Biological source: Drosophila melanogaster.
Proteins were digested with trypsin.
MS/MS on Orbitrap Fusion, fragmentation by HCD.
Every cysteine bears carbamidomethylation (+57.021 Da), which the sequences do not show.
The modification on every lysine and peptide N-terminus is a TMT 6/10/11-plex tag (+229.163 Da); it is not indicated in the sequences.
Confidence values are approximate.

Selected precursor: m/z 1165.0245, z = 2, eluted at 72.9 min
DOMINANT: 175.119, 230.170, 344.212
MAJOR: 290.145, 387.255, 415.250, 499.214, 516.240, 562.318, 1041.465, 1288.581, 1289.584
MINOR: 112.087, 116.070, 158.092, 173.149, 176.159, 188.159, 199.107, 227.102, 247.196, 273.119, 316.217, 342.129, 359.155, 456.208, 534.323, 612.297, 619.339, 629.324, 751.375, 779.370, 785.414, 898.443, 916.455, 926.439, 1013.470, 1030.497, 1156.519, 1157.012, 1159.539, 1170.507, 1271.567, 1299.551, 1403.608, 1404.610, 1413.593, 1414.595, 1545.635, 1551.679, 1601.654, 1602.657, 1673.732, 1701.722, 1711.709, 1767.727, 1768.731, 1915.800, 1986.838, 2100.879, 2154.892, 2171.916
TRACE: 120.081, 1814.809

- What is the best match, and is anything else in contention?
  NAFGCFDEENMGVLPEDR, secure, 99%

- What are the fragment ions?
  [(112.087, "Imm-R-NH3"), (120.081, "Imm-F"), (158.092, "y1-NH3"), (175.119, "y1"), (199.107, "internal PE-CO"), (227.102, "internal PE"), (230.170, "intact tag"), (273.119, "y2-NH3"), (290.145, "y2"), (316.217, "a1"), (342.129, "internal PED"), (344.212, "b1"), (387.255, "a2"), (415.250, "b2"), (499.214, "y4-NH3"), (516.240, "y4"), (534.323, "a3"), (562.318, "b3"), (612.297, "y5-NH3"), (619.339, "b4"), (629.324, "y5"), (751.375, "a5"), (779.370, "b5"), (785.414, "y7"), (898.443, "y8-H2O"), (916.455, "y8"), (926.439, "b6"), (1013.470, "y9-NH3"), (1030.497, "y9"), (1041.465, "b7"), (1156.519, "parent-NH3++"), (1157.012, "parent-NH3++ M+1"), (1159.539, "y10"), (1170.507, "b8"), (1271.567, "y11-NH3"), (1288.581, "y11"), (1289.584, "y11 M+1"), (1299.551, "b9"), (1403.608, "y12"), (1404.610, "y12 M+1"), (1413.593, "b10"), (1414.595, "b10 M+1"), (1601.654, "b12"), (1767.727, "y15")]

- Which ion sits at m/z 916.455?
  The signal at m/z 916.455 is annotated y8: the last 8 residues (MGVLPEDR), charge 1+.

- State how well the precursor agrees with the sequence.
  theoretical_mz=1165.0250; error=-0.4 ppm.

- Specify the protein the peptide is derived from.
  Myosin regulatory light chain sqh (sqh, P40423), residues 107 to 124.